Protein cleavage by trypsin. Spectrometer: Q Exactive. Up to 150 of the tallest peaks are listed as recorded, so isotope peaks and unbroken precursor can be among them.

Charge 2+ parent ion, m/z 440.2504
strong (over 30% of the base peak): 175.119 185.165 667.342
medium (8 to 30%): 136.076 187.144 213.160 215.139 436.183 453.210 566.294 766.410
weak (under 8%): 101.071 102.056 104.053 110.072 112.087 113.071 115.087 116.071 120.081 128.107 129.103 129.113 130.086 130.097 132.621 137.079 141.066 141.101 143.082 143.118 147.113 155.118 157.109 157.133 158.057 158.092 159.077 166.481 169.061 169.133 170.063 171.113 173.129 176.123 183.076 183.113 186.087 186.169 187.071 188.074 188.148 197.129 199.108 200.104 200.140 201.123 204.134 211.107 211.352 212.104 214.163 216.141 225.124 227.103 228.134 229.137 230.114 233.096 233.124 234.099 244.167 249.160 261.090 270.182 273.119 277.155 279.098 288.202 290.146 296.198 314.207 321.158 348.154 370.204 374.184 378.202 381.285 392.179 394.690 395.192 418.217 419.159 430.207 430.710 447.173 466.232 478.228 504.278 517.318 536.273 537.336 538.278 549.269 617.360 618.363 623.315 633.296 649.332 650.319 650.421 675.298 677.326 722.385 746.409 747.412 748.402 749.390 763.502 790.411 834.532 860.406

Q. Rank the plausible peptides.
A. LVTLYDR
Confidence: 0.99

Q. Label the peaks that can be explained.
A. 112.087 [imm(R-NH3)], 129.113 [imm(R)], 136.076 [imm(Y)], 137.079 [imm(Y) 13C], 157.109 [y1-H2O], 158.092 [y1-NH3], 173.129 [int VT-CO], 175.119 [y1], 176.123 [y1 13C], 183.113 [int VT-H2O], 185.165 [a2], 186.169 [a2 13C], 187.144 [int TL-CO], 188.148 [int TL-CO 13C], 197.129 [int TL-H2O], 201.123 [int VT], 213.160 [b2], 214.163 [b2 13C], 215.139 [int TL], 216.141 [int TL 13C], 249.160 [int LY-CO], 273.119 [y2-NH3], 277.155 [int LY], 279.098 [int YD], 290.146 [y2], 296.198 [b3-H2O], 314.207 [b3], 378.202 [int TLY], 392.179 [int LYD], 436.183 [y3-NH3], 453.210 [y3], 549.269 [y4-NH3], 566.294 [y4], 649.332 [y5-H2O], 650.319 [y5-NH3], 667.342 [y5], 748.402 [y6-H2O], 749.390 [y6-NH3], 766.410 [y6]

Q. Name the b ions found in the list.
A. b2 and b3.